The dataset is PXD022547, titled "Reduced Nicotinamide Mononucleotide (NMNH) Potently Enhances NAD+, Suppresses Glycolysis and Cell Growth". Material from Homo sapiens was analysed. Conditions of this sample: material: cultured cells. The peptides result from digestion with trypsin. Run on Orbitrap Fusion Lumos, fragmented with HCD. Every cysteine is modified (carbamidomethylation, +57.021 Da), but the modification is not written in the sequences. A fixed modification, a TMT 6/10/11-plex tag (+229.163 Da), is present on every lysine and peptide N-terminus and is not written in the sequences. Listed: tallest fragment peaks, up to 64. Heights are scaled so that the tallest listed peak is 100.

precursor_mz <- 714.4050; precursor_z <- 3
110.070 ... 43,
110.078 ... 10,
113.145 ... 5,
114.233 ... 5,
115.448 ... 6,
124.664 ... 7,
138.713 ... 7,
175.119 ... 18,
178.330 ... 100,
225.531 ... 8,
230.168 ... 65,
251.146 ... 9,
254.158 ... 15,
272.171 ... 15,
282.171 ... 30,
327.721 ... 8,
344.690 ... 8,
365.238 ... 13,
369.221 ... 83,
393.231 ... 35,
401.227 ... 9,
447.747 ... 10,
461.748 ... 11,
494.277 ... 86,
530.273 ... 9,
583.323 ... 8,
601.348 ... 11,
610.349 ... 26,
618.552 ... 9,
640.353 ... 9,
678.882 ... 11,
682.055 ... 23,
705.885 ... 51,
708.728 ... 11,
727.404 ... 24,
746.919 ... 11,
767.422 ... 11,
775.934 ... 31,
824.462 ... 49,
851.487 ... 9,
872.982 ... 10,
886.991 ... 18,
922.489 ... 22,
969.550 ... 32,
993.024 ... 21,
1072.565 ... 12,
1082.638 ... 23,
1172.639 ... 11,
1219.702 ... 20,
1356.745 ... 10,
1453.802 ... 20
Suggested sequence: YTPPPHHIGKGEPRP
Confidence in the match: confident
Alternatives: none
PTMs: only the fixed ones | Elemental formula: C93[13C]8H155N25[15N]2O24 | Calculated mass: 2140.1947 Da | Error: -0.7 ppm | Bond coverage: 10 of 14 | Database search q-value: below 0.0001 | Order taken from the database: G9-E12, R14-P15
Matched peaks: 272.171 y2, 369.221 y3, 969.550 y7, 1082.638 y8, 1219.702 y9, 610.349 y9++, 1356.745 y10, 678.882 y10++, 1453.802 y11, 727.404 y11++, 775.934 y12++, 824.462 y13++, 393.231 b1, 494.277 b2, 922.489 b6, 461.748 b6++, 530.273 b7++, 1172.639 b8, 886.991 b12++, 254.158 y2-H2O, 601.348 y9-H2O++, 767.422 b5-H2O, 365.238 a1, 708.728 p-NH3+++, 251.146 internal-HI, 110.070 H immonium, 230.168 whole tag